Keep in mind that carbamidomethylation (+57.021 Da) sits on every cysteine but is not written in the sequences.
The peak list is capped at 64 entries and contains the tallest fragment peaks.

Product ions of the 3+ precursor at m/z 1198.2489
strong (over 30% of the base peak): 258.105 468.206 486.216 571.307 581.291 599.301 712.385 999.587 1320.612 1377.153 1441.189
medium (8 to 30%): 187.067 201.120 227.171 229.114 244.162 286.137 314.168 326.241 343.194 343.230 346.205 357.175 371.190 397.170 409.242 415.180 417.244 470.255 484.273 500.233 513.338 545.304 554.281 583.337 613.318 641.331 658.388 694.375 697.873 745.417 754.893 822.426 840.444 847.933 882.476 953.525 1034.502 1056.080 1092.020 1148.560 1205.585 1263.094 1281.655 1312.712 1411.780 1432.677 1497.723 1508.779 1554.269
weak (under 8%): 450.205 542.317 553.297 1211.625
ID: EVGEALIQIDDNLDNQMWNLAEQAHSIQAQAK (prob. 0.99)
PTMs: none; Monoisotopic mass: 3591.7264 Da; Explained intensity: 71%; Bonds covered: 22 of 31; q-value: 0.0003; Protein: Internal virion protein (gp35, A9J7C2); Position in protein: 107-138; Measured neutral mass: 3591.725 Da; Order not shown by the fragments: E1-G3, N15-M17, A21-A24, Q30-K32
Fragment matches: {"a2": 201.12, "b3": 286.14, "y3": 346.21, "int QID": 357.18, "int GEAL": 371.19, "b4-H2O": 397.17, "b4": 415.18, "y4": 417.24, "b5-H2O": 468.21, "b5": 486.22, "y5": 545.30, "a6": 571.31, "b6-H2O": 581.29, "b6": 599.30, "y12(2+)": 641.33, "y6": 658.39, "b7-H2O": 694.38, "y13(2+)": 697.87, "b7": 712.39, "y7": 745.42, "y14(2+)": 754.89, "b8-H2O": 822.43, "b8": 840.44, "y15(2+)": 847.93, "y8": 882.48, "b9": 953.53, "y18(2+)": 1034.50, "y19(2+)": 1092.02, "y20(2+)": 1148.56, "y21(2+)": 1205.59, "y22(2+)": 1263.09, "y12": 1281.66, "y23(2+)": 1320.61, "y24(2+)": 1377.15, "y25-NH3(2+)": 1432.68, "y25(2+)": 1441.19, "y26(2+)": 1497.72, "y14": 1508.78, "y27(2+)": 1554.27}

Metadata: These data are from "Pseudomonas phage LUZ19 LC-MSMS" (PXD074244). Sample from Pseudomonas phage LUZ19. Proteomic characterisation of purified virions of the lytic Pseudomonas aeruginosa phage LUZ19, done alongside cryo-electron microscopy of the virion structure and cryo-electron tomography of its attachment to host cells. A single sample was analysed to identify the virion proteins. Peptides were produced with trypsin as the protease. Note that the instrument was impact II.